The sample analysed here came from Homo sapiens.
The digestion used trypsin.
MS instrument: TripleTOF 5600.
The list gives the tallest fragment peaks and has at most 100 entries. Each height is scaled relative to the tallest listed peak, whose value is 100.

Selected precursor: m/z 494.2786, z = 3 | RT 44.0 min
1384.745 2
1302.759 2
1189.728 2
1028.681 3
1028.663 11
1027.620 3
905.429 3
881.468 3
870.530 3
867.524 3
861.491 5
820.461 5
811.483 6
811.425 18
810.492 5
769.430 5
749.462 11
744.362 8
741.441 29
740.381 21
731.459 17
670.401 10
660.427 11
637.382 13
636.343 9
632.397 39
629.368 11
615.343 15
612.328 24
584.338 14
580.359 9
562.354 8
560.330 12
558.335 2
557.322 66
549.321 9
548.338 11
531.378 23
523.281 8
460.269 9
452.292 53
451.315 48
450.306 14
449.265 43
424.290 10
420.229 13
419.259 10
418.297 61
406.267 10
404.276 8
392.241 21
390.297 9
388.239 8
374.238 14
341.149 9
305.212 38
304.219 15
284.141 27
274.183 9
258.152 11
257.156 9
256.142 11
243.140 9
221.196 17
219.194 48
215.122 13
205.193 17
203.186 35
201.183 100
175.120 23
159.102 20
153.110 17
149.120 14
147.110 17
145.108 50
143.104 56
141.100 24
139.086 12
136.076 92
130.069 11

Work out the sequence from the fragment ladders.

Precursor at m/z 494.2786 and 3+, hence neutral mass 1479.814 Da.

Reading from the C-terminal end, the y series starts at water plus a proton (19.018):
y1 175.120: +156.102 = R
y2 274.183: +99.063 = V
y3 460.269: +186.086 = W
y4 557.322: +97.053 = P
y5 670.401: +113.079 = L/I
y6 741.441: +71.040 = A
From the last y ion up to MH+: 739.38 = an open gap

b series, reading in from the N-terminus, initial value a proton (1.007):
b1 392.241: +391.234 = S with the terminal +304.21
b2 449.265: +57.024 = G
b3 612.328: +163.063 = Y
b4 740.381: +128.053 = Q
b5 811.425: +71.044 = A

The match is (+304.21)-SGYQALPWVR (calculated mass 1479.814 Da). The ladders do not distinguish L from I.

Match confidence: 99%
Explained peaks:
136.08 immonium Y
175.12 y1
257.16 y2-NH3
274.18 y2
305.21 whole tag
392.24 b1
449.27 b2
460.27 y3
557.32 y4
584.34 a3
612.33 b3
670.40 y5
740.38 b4
741.44 y6
811.43 b5